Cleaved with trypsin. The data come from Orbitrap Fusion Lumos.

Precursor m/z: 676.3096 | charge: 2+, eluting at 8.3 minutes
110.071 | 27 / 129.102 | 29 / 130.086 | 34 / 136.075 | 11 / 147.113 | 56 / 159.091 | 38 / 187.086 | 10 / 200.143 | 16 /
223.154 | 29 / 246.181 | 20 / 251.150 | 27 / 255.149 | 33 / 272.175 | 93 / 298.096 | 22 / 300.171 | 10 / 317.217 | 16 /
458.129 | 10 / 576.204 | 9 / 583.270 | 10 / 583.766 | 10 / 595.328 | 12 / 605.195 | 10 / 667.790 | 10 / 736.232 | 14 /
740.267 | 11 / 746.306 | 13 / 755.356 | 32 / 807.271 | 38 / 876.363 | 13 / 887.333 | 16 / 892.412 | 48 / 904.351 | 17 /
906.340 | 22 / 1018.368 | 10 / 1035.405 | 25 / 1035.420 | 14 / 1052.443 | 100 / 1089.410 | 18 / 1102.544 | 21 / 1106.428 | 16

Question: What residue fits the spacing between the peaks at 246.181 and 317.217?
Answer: The peaks are 71.036 apart, matching alanine (A) with residue mass 71.037.

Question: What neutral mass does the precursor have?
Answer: Neutral mass: 1350.605 Da; formula: (m/z − 1.00728) × 2.

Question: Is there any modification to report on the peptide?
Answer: Yes. To report: carbamidomethylation on C3 and carbamidomethylation on C5.

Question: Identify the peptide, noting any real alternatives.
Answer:
* WIC[+57.0215]HC[+57.0215]FMAVK: 0.99

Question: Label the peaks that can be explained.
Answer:
110.071 → immonium H
129.102 → y1-H2O
130.086 → y1-NH3
147.113 → y1
159.091 → immonium W
246.181 → y2
272.175 → a2
298.096 → C[+57.0215]H internal
300.171 → b2
317.217 → y3
458.129 → C[+57.0215]HC[+57.0215] internal
576.204 → HC[+57.0215]FM internal
583.270 → y9²⁺
595.328 → y5
605.195 → C[+57.0215]HC[+57.0215]F internal
667.790 → precursor-NH3²⁺
755.356 → y6
876.363 → a6
892.412 → y7
904.351 → b6
1035.405 → b7
1035.420 → y8-NH3
1052.443 → y8
1106.428 → b8

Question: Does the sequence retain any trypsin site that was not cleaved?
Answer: None were missed.

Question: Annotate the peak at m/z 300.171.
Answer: m/z 300.171 is assigned as b2, that is, the first 2 residues (WI), charge 1+.

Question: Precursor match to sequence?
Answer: The calculated value is m/z 676.3090, and the resulting error is +0.8 ppm.

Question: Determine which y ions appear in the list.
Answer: y1, y2, y3, y5, y6, y7, y8 and y9.